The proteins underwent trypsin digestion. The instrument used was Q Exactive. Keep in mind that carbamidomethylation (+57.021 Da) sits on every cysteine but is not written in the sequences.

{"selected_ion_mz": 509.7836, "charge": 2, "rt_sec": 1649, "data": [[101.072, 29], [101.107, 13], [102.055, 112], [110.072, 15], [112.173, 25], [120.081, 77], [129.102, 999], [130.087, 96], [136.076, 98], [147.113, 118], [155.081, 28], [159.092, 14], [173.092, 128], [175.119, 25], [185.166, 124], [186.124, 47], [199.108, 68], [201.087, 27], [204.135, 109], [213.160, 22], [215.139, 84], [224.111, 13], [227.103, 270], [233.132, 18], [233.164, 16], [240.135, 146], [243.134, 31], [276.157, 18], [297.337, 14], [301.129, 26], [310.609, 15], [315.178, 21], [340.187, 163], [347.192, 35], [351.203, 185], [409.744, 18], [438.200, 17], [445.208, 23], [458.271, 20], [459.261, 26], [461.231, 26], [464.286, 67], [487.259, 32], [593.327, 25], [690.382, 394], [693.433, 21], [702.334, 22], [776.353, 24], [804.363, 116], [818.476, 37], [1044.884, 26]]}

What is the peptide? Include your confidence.
- AEKPEIFGK (high, 99%)

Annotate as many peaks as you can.
mz,ion
129.102,y1-H2O
690.382,y6
351.203,y3
340.187,PEI internal
173.092,a2
147.113,y1
102.055,immonium E
204.135,y2
130.087,y1-NH3
120.081,immonium F
464.286,y4
186.124,y2-H2O
818.476,y7
487.259,PEIF internal
201.087,b2
593.327,y5
409.744,y7++
101.107,immonium K

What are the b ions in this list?
b2.

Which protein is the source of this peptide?
Elongation factor Ts (tsf, S6A8Y3, Treponema pedis), residues 160 to 168.